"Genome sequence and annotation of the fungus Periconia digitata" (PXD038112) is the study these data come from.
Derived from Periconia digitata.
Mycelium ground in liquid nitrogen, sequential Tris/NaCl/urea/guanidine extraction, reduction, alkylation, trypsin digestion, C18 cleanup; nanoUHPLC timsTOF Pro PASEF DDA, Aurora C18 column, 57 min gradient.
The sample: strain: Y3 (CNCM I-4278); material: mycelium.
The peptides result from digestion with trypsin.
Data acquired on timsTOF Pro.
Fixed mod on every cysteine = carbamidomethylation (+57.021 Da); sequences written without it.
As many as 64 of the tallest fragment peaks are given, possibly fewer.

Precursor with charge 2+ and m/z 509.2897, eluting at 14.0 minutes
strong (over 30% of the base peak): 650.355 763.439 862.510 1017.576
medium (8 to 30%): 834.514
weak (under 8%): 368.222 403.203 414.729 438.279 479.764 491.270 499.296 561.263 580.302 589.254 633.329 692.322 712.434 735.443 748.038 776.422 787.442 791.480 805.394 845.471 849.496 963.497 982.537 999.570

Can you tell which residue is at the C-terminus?
It is histidine (H).

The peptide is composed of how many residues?
Length: 9 residues.

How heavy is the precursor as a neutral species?
1016.565 Da, i.e. (m/z − 1.00728) × 2.

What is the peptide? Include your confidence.
APIRPDIVH
Probability: 98%

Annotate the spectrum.
* 1017.576 = precursor
* 862.510 = b8
* 650.355 = b6
* 763.439 = b7
* 834.514 = a8
* 633.329 = b6-NH3
* 438.279 = b4
* 735.443 = a7
* 580.302 = y5
* 849.496 = y7
* 368.222 = y3
* 845.471 = b8-NH3

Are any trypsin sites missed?
No missed sites.

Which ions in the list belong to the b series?
b4, b6, b7 and b8.